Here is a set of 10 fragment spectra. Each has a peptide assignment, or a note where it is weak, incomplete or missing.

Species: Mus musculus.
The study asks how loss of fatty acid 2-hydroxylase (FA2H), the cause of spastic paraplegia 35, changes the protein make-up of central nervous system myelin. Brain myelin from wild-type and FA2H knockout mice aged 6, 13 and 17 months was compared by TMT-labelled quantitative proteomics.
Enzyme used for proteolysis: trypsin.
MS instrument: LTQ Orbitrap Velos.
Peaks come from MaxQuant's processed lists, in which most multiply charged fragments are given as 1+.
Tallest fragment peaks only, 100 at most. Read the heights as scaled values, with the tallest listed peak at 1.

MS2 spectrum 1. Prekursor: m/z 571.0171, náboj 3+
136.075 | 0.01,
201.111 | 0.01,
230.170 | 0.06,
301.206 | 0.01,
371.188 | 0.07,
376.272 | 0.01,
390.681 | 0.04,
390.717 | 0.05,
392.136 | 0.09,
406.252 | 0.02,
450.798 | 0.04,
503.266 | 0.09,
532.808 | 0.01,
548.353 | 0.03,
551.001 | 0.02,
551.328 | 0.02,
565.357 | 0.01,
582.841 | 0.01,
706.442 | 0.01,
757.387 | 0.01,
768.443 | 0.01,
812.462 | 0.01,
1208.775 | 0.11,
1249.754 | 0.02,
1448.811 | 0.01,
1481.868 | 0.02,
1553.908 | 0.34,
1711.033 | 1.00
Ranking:
  (tmt)-ASN(deam)GK(tmt)FVTAK(tmt) (0.35)
Matched peaks: 376.272 y1+, 548.353 y3+, 1208.775 y7+, 301.206 b1+, 503.266 b3+, 532.808 b6++, 1711.033 p+, 230.170 cleaved tag

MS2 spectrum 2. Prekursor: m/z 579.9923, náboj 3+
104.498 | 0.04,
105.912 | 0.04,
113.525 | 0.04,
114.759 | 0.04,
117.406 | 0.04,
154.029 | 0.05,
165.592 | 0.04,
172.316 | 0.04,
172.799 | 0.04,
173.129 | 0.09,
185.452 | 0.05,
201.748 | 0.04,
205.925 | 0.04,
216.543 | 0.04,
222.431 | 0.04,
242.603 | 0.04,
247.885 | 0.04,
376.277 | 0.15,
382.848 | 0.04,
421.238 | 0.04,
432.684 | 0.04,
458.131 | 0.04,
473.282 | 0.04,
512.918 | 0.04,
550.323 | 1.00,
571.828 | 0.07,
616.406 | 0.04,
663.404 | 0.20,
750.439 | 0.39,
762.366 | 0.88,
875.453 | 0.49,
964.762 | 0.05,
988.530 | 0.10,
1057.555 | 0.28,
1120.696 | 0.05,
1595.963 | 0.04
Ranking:
  (tmt)-VC(pam)GSN(deam)LLSIC(pam)K(tmt) (0.95)
Matched peaks: 376.277 y1+, 550.323 y2+, 663.404 y3+, 750.439 y4+, 762.366 b5+, 875.453 b6+, 988.530 b7+, 1057.555 b8-H2O+

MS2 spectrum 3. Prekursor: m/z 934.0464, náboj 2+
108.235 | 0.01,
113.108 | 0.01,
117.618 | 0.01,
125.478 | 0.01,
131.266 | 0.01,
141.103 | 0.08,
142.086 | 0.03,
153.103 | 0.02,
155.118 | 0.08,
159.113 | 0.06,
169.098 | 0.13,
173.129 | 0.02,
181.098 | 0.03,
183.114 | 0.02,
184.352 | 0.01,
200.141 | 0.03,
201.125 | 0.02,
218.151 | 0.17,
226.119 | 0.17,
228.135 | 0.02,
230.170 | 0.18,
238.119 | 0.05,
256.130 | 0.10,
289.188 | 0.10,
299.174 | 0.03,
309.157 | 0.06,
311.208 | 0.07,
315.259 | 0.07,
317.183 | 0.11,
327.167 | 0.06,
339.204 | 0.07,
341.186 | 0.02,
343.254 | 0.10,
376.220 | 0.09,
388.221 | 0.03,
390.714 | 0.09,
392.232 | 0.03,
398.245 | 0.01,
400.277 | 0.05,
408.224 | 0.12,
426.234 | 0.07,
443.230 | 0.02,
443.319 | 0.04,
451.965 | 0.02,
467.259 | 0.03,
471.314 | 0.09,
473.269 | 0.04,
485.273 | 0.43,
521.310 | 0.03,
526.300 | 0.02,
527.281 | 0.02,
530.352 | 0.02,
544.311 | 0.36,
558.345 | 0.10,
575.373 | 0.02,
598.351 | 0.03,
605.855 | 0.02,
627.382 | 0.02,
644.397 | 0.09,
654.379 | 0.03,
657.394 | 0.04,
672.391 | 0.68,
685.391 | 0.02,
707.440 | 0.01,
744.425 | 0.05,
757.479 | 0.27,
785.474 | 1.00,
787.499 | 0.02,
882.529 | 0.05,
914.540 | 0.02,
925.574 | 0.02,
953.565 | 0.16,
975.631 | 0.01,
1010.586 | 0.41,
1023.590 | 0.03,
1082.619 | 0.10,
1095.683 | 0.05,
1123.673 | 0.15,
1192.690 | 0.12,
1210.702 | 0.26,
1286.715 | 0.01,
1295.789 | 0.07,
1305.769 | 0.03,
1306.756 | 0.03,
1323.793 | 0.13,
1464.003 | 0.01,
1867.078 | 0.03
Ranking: no reliable match

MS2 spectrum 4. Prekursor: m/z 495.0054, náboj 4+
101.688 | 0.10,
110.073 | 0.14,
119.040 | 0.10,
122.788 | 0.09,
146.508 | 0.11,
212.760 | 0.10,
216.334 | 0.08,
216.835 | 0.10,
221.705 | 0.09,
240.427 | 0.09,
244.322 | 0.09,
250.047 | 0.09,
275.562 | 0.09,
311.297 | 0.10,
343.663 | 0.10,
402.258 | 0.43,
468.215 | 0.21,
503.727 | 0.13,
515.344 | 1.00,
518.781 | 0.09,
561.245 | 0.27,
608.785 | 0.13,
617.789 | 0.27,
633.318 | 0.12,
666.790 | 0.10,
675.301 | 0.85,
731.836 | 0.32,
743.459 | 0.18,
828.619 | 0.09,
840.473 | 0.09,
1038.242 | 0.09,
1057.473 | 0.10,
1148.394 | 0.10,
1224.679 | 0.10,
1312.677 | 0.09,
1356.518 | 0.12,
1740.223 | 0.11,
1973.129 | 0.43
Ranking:
  (tmt)-ATIIDLDAHQGN(deam)GHER (0.80)
  (tmt)-ATIIDLDAHQ(deam)GNGHER (0.05)
These differ only in where the modification sits.
Matched peaks for the leading candidate: 468.215 y8++, 503.727 y9++, 561.245 y10++, 617.789 y11++, 675.301 y12++, 731.836 y13++, 402.258 b2+, 515.344 b3+, 743.459 b5+, 608.785 y11-H2O++, 666.790 y12-NH3++, 110.073 imm. H

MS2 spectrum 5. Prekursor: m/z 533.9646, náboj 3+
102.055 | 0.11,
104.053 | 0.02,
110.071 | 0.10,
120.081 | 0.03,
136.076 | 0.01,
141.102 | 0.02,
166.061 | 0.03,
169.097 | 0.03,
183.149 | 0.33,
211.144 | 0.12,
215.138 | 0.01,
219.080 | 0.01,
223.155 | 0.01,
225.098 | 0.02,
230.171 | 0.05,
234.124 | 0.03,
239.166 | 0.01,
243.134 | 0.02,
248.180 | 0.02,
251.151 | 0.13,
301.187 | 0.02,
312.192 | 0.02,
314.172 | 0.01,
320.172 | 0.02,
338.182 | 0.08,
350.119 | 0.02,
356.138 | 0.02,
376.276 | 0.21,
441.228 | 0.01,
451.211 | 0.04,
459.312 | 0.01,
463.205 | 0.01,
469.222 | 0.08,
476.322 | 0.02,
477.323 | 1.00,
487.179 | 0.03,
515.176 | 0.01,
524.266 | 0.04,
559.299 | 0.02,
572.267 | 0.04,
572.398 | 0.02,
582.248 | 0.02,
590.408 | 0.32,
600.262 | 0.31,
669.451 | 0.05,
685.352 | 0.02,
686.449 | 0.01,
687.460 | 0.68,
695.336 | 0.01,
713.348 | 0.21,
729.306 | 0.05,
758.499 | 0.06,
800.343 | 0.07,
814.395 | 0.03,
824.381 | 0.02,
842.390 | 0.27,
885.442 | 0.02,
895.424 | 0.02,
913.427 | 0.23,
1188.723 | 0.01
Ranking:
  IHSMMIEAPITK(tmt) (0.99)
Matched peaks: 376.276 y1+, 477.323 y2+, 239.166 y2++, 590.408 y3+, 687.460 y4+, 758.499 y5+, 251.151 b2+, 338.182 b3+, 469.222 b4+, 600.262 b5+, 713.348 b6+, 842.390 b7+, 913.427 b8+, 459.312 y2-H2O+, 572.398 y3-H2O+, 669.451 y4-H2O+, 320.172 b3-H2O+, 451.211 b4-H2O+, 582.248 b5-H2O+, 695.336 b6-H2O+, 824.381 b7-H2O+, 895.424 b8-H2O+, 223.155 a2+, 441.228 a4+, 572.267 a5+, 685.352 a6+, 814.395 a7+, 141.102 int. AP-CO, 169.097 int. AP, 183.149 int. PI-CO, 211.144 int. PI, 215.138 int. IT, 219.080 int. SM, 225.098 int. HS, 243.134 int. IE, 312.192 int. PIT, 314.172 int. IEA, 350.119 int. SMM, 356.138 int. HSM, 463.205 int. SMMI, 487.179 int. HSMM, 102.055 imm. E, 104.053 imm. M, 110.071 imm. H, 230.171 cleaved tag

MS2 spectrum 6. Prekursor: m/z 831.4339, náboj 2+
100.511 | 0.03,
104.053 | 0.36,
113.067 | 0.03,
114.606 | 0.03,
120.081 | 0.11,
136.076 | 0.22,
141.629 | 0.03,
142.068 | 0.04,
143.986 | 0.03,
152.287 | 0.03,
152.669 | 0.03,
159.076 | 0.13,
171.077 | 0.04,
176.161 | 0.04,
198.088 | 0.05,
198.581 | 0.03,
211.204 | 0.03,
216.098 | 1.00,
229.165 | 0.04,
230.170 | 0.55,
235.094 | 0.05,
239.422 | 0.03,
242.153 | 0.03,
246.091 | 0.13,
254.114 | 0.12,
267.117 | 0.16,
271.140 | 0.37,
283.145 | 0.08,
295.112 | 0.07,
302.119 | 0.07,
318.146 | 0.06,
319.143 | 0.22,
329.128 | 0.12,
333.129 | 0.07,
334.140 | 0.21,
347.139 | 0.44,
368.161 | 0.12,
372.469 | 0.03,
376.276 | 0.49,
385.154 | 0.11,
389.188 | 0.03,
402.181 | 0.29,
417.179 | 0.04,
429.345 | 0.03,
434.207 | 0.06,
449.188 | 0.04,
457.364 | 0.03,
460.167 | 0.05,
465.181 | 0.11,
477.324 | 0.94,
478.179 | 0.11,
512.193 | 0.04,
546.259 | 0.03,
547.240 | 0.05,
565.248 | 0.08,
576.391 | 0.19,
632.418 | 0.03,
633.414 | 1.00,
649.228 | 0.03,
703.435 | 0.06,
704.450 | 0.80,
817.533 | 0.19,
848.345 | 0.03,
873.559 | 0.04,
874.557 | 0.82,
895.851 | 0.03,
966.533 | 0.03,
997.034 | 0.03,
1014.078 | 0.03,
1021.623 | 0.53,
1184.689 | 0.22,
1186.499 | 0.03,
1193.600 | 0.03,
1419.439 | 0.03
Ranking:
  TGGMMYFGLAGVTK(tmt) (0.99)
Matched peaks: 376.276 y1+, 477.324 y2+, 576.391 y3+, 633.414 y4+, 704.450 y5+, 817.533 y6+, 874.557 y7+, 1021.623 y8+, 1184.689 y9+, 159.076 b2+, 216.098 b3+, 347.139 b4+, 478.179 b5+, 198.088 b3-H2O+, 329.128 b4-H2O+, 460.167 b5-H2O+, 319.143 a4+, 246.091 int. GGM, 267.117 int. MY-CO, 295.112 int. MY, 368.161 int. YFG, 104.053 imm. M, 120.081 imm. F, 136.076 imm. Y, 230.170 cleaved tag

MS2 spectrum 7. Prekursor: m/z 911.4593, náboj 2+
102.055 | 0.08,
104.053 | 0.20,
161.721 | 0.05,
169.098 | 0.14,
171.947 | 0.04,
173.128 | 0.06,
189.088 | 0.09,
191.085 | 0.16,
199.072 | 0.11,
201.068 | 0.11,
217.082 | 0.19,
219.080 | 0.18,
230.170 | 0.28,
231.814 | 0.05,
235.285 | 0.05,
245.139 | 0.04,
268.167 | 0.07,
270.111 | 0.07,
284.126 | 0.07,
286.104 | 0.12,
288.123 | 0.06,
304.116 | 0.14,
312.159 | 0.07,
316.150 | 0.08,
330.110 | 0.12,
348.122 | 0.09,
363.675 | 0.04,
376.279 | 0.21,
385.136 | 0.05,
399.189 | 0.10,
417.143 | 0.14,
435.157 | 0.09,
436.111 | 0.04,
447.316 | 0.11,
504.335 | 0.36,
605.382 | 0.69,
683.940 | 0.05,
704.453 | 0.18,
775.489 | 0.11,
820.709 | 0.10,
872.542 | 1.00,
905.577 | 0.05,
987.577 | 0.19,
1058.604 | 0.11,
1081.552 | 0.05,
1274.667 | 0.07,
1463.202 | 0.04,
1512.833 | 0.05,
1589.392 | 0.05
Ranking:
  MSESLDTADPAVTGAK(tmt) (0.99)
Matched peaks: 376.279 y1+, 447.316 y2+, 504.335 y3+, 605.382 y4+, 704.453 y5+, 775.489 y6+, 872.542 y7+, 987.577 y8+, 1058.604 y9+, 1274.667 y11+, 219.080 b2+, 348.122 b3+, 435.157 b4+, 201.068 b2-H2O+, 330.110 b3-H2O+, 417.143 b4-H2O+, 191.085 a2+, 169.098 int. PA, 189.088 int. SE-CO, 199.072 int. SE-H2O, 217.082 int. SE, 268.167 int. PAV, 284.126 int. ADP, 286.104 int. SES-H2O, 304.116 int. SES, 316.150 int. SLD, 102.055 imm. E, 104.053 imm. M, 230.170 cleaved tag

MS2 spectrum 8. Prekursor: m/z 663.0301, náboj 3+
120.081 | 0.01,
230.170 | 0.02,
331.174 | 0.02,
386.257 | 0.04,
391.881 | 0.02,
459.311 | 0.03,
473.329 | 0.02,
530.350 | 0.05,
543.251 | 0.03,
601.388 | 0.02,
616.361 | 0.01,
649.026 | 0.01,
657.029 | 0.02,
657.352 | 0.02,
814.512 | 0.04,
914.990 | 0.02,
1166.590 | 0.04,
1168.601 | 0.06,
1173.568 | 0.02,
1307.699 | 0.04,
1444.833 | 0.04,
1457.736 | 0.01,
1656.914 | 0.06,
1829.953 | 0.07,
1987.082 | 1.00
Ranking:
  SSRPDTLLSSEQRPGK(tmt) (0.80)
Matched peaks: 530.350 y3+, 814.512 y5+, 1444.833 y11+, 1656.914 y13+, 331.174 b3+, 543.251 b5+, 1173.568 b11+, 1457.736 b13+, 657.029 p-H2O+++, 657.352 p-NH3+++, 1987.082 p+, 230.170 cleaved tag

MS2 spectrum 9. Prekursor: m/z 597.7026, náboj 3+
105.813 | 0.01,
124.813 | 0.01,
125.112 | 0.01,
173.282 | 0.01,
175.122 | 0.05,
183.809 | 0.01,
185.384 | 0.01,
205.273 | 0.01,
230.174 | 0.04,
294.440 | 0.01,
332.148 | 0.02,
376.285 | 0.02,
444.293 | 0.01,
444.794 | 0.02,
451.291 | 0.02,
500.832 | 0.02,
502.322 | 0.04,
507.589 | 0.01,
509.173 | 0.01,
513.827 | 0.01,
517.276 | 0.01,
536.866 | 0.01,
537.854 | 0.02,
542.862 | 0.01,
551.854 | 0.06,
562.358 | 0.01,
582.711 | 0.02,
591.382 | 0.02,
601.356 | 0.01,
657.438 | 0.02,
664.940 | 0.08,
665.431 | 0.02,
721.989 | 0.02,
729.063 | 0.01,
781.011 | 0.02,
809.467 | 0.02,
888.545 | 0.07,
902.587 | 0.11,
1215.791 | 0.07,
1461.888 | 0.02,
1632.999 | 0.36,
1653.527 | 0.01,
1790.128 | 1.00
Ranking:
  (tmt)-VK(tmt)TDTVIILC(pam)R at M+1 (0.99)
Matched peaks: 175.122 y1+, 888.545 y7+, 1461.888 y10+, 902.587 b4+, 502.322 b5++, 551.854 b6++, 1215.791 b7+, 664.940 b8++, 332.148 y2-NH3+, 591.382 p-H2O+++, 1790.128 p+, 230.174 cleaved tag

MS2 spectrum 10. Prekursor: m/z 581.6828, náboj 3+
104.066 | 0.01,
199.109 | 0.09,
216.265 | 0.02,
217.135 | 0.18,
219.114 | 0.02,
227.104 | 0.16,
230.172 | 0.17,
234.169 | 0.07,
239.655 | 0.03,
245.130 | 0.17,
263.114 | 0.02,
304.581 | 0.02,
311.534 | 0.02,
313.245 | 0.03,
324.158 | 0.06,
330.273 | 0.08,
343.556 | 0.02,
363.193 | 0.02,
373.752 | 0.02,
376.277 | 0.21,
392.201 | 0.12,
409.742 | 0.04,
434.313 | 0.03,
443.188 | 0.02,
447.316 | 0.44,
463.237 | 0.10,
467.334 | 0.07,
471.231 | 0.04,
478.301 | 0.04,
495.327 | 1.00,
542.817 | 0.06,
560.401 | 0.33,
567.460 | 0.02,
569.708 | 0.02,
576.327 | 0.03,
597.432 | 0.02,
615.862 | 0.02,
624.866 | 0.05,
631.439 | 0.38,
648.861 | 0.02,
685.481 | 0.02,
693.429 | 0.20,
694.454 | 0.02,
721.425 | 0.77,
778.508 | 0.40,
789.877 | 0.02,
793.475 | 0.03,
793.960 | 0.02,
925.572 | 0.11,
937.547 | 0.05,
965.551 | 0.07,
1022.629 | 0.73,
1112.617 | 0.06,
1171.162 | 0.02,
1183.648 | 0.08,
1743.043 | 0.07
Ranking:
  K(tmt)HPEPFFALAK(tmt) (0.90)
  (tmt)-KHPEPFFALAK(tmt) (0.10)
These differ only in where the modification sits.
Matched peaks for the leading candidate: 376.277 y1+, 447.316 y2+, 560.401 y3+, 631.439 y4+, 778.508 y5+, 925.572 y6+, 1022.629 y7+, 624.866 y9++, 495.327 b2+, 721.425 b4+, 409.742 b5++, 965.551 b6+, 1112.617 b7+, 1183.648 b8+, 615.862 y9-H2O++, 478.301 b2-NH3+, 239.655 b2-NH3++, 330.273 a1+, 467.334 a2+, 693.429 a4+, 937.547 a6+, 1743.043 p+, 199.109 int. PE-CO, 217.135 int. PF-CO, 219.114 int. FA, 227.104 int. PE, 245.130 int. PF, 324.158 int. PEP, 392.201 int. PFF, 463.237 int. PFFA, 230.172 cleaved tag